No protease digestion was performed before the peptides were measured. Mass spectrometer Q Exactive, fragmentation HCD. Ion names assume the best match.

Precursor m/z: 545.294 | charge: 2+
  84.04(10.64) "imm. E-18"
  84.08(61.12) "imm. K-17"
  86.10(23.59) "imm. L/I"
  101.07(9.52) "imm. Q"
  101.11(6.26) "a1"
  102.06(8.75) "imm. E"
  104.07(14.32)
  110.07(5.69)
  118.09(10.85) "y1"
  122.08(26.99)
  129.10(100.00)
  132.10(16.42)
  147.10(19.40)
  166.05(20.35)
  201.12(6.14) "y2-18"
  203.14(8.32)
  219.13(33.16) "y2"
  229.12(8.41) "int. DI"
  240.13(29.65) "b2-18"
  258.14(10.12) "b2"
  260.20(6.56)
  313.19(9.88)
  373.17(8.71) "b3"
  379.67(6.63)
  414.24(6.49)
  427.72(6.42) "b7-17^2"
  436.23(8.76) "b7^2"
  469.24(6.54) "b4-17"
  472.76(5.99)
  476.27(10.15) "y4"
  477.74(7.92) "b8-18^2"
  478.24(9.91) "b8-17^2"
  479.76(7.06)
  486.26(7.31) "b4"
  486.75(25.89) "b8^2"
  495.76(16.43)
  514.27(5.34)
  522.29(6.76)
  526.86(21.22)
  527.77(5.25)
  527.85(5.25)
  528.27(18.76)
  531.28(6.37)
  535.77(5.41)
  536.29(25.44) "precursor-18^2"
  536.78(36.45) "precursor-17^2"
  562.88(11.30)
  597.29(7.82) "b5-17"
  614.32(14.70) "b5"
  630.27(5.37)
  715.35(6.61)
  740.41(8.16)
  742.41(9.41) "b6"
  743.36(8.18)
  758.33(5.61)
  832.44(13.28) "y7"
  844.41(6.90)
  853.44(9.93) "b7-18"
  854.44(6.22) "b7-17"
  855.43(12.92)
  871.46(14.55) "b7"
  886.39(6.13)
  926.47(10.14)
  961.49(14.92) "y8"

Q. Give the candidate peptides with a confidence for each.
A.
1. KEDIQKETV, 99%

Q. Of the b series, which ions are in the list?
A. b2, b3, b4, b5, b6, b7 and b8.